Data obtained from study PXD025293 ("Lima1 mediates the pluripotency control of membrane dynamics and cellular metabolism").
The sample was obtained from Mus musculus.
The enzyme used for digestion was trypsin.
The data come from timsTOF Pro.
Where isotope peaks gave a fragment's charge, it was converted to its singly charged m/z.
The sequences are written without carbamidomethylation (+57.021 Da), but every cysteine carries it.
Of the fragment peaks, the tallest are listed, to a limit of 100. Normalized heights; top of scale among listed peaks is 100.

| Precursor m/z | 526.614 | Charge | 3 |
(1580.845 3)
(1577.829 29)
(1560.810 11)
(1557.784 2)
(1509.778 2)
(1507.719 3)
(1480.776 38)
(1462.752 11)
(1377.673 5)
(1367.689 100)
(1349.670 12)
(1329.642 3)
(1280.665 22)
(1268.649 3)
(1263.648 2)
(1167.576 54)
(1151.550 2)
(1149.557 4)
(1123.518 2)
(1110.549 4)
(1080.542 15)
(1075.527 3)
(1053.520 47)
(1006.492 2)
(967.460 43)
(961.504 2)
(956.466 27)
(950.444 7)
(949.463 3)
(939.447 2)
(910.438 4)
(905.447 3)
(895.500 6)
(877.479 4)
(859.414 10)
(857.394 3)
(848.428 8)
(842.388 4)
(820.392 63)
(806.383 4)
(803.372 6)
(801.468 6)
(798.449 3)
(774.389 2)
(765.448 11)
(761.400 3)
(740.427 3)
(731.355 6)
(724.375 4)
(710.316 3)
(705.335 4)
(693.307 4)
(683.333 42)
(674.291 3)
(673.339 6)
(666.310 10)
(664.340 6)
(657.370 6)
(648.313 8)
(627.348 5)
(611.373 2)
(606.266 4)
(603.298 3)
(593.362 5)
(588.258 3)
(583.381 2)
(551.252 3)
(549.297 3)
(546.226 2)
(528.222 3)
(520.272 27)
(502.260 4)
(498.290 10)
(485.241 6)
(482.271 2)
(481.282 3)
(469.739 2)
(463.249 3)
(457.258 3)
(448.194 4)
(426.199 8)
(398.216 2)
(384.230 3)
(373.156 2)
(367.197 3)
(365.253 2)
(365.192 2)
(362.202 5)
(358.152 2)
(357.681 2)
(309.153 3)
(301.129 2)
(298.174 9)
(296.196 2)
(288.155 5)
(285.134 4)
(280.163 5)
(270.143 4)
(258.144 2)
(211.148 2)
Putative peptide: PLSISIFHYGTSQK
Reliability: very high, 99%
Modified residues: none | Elemental formula: C73H112N18O21 | Calculated mass: 1576.8249 Da | Backbone bonds with an ion: 11 of 13 | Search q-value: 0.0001 | From protein: S-adenosylmethionine synthase isoform type-2 (Mat2a, Q3THS6) | Measured neutral mass: 1576.820 Da | Peptide ends: one end was not made by the enzyme | Residues whose order the peaks leave open: S12-K14
Annotation: y3 = 362.202, y4 = 463.249, y5 = 520.272, y6 = 683.333, y7 = 820.392, y8 = 967.460, y9 = 1080.542, y10 = 1167.576, y11 = 1280.665, y12 = 1367.689, y13 = 1480.776, b3 = 298.174, b5 = 498.290, b6 = 611.373, b8 = 895.500, y2-NH3 = 258.144, y5-H2O = 502.260, y6-NH3 = 666.310, y7-NH3 = 803.372, y10-H2O = 1149.557, y12-H2O = 1349.670, y13-H2O = 1462.752, b3-H2O = 280.163, b6-H2O = 593.362, b7-H2O = 740.427, a6 = 583.381, precursor = 1577.829, internal SIS-H2O = 270.143, internal FH = 285.134, internal SIS = 288.155, internal HY = 301.129, internal HYG = 358.152, internal IFH = 398.216, internal FHY = 448.194